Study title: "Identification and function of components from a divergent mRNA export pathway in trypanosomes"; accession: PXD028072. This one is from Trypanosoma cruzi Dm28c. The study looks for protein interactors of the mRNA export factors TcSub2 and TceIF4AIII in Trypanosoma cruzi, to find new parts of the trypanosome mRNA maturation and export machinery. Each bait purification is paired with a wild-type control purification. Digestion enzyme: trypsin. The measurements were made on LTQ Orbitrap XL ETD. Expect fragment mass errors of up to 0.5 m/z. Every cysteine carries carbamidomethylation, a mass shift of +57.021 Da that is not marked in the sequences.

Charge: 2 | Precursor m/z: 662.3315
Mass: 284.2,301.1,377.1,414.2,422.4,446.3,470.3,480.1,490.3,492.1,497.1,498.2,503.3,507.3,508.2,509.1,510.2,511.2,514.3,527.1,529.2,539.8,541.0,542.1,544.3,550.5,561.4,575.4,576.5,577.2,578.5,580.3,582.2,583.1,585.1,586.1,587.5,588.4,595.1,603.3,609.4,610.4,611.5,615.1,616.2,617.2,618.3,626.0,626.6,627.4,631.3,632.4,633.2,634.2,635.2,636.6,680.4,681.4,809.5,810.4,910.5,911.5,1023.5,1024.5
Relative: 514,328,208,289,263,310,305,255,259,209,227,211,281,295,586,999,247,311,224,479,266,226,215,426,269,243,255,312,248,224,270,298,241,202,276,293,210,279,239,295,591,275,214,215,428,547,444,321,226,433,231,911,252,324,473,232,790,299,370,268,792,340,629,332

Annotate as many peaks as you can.
mz,ion
446.3,y4
609.4,y5
680.4,y6
809.5,y7
910.5,y8
1023.5,y9
301.1,b2
414.2,b3
284.2,b2-NH3
610.4,y5 M+1
681.4,y6 M+1
911.5,y8 M+1
1024.5,y9 M+1

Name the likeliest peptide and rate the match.
WNLTEAYDLAK, secure, 99%

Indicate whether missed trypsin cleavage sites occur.
Zero missed sites.

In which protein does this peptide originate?
Paraflagellar rod protein 3 (TCDM_07792, V5BDW8), residues 69 to 79.

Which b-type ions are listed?
b2 and b3.